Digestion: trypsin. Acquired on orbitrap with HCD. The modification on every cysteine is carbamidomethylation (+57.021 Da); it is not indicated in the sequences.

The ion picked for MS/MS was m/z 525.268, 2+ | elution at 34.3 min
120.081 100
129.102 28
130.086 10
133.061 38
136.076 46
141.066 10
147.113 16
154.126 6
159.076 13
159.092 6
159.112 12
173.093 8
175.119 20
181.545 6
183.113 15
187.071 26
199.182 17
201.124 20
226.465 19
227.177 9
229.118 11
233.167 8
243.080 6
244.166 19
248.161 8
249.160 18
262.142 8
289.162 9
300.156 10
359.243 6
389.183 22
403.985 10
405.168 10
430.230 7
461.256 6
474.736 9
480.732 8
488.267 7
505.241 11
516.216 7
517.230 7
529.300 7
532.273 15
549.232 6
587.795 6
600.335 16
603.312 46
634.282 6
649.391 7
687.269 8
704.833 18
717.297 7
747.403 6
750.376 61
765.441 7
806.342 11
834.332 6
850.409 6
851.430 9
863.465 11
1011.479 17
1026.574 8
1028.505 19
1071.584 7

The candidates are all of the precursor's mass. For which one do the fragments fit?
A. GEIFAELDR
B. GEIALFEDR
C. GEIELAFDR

A fits best. Matched b and y ions by option: 7 for A, 5 for B and 5 for C.

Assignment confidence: 0.99
Ion assignments:
175.119,y1
532.273,y4
603.312,y5
750.376,y6
863.465,y7
187.071,b2
300.156,b3
159.076,a2
120.081,immonium F